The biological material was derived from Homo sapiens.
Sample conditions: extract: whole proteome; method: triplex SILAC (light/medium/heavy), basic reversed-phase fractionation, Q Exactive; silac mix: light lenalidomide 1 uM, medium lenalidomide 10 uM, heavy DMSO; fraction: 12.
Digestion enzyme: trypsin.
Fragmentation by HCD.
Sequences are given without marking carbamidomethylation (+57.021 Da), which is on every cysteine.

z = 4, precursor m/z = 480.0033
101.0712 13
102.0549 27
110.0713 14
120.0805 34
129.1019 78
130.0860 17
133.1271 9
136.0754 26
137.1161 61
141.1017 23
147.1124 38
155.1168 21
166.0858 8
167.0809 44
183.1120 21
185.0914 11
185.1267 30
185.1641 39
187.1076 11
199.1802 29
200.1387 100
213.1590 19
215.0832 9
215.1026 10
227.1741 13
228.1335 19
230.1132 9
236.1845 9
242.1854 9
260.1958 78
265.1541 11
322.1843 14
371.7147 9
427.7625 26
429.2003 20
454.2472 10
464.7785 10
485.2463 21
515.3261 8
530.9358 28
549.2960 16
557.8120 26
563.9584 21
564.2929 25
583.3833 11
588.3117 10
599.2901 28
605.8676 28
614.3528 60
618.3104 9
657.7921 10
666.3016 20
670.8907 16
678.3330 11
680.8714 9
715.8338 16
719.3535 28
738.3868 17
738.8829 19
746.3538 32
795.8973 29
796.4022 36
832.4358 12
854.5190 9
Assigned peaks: y1 = 147.1124, y2 = 260.1958, y5 = 618.3104, y6 = 719.3535, y7 = 832.4358, y10²⁺ = 588.3117, y12²⁺ = 680.8714, y12³⁺ = 454.2472, y13²⁺ = 738.3868, y14²⁺ = 795.8973, y14³⁺ = 530.9358, y15³⁺ = 563.9584, b2 = 228.1335, y1-H2O = 129.1019, y1-NH3 = 130.0860, y2-H2O = 242.1854, a2 = 200.1387, imm Q = 101.0712, y15³⁺ iso1 = 564.2929, y13²⁺ iso1 = 738.8829, y14²⁺ iso1 = 796.4022
First choice: NIVDDGKSQKLTQDDIK (prob. 99%)
Modified residues: none
Chemical formula: C80H137N23O31
Precursor mass error: -0.5 ppm
Taxon: Homo sapiens
Neutral mass: 1915.984 Da
Order taken from the database: N1-I2, G6-K7, S8-K10, Q13-D15